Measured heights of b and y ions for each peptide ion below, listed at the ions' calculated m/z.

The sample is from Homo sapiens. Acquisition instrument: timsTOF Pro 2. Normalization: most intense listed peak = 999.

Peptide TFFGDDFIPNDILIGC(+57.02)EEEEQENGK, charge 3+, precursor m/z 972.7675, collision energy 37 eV
546.228 (999) "y9++"
318.177 (895) "y3"
626.243 (818) "y10++"
711.296 (807) "y12++"
1251.479 (790) "y10"
1382.626 (752) "b12"
568.240 (604) "b5"
962.406 (604) "y8"
987.441 (599) "y17++"
1091.449 (587) "y9"
447.220 (472) "y4"
575.278 (456) "y5"
704.321 (428) "y6"
943.420 (390) "b8"
1495.710 (390) "b13"
830.336 (384) "b7"
833.364 (318) "y7"
654.754 (302) "y11++"
767.838 (258) "y13++"
1269.542 (176) "b11"
1534.669 (121) "y13"
1308.501 (115) "y11"
1608.794 (115) "b14"
1040.472 (49) "b9"

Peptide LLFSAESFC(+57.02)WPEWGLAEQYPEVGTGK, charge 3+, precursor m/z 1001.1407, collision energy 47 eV
832.402 (999) "y15++"
362.203 (838) "y4"
1053.983 (730) "y18++"
687.367 (698) "y7"
344.187 (655) "y7++"
850.430 (596) "y8"
532.313 (580) "b5"
978.489 (537) "y9"
661.356 (532) "b6"
880.928 (526) "y16++"
748.388 (505) "b7"
590.314 (494) "y6"
1178.569 (365) "y11"
1055.487 (338) "b9"
1534.754 (317) "y14"
1107.532 (150) "y10"
1241.566 (118) "b10"

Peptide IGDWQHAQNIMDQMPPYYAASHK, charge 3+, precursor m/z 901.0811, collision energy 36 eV
883.393 (999) "b15++"
1130.501 (831) "b19++"
826.384 (816) "y14++"
472.219 (752) "b4"
705.317 (727) "b12++"
646.808 (648) "y11++"
769.346 (648) "b13++"
1278.065 (608) "b22++"
647.804 (455) "b11++"
1033.510 (455) "y9"
883.405 (450) "y15++"
931.919 (420) "b16++"
737.337 (406) "b6"
1294.600 (376) "b11"
769.842 (326) "y13++"
1051.483 (317) "y18++"
1164.551 (287) "y10"
1537.685 (242) "b13"
936.457 (109) "y8"
582.779 (49) "y10++"

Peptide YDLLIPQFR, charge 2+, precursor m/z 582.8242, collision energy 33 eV
660.383 (999) "y5"
547.299 (790) "y4"
1001.578 (772) "y8"
773.467 (615) "y6"
886.551 (410) "y7"
279.098 (384) "b2"
392.182 (380) "b3"
505.266 (331) "b4"

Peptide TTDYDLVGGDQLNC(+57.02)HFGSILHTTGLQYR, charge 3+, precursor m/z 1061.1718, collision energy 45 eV
673.365 (999) "y12++"
815.428 (971) "y14++"
1345.722 (915) "y12"
596.220 (808) "b5"
318.130 (802) "b3"
1187.572 (797) "y21++"
709.304 (707) "b6"
1159.061 (707) "y20++"
544.796 (618) "y9++"
1237.106 (578) "y22++"
838.442 (533) "y7"
1293.648 (466) "y23++"
808.372 (432) "b7"
865.394 (399) "b8"
1088.585 (376) "y9"
737.394 (370) "y6"
1009.007 (292) "y17++"
1073.036 (292) "y18++"
1278.585 (264) "b12"
1351.161 (253) "y24++"
975.501 (196) "y8"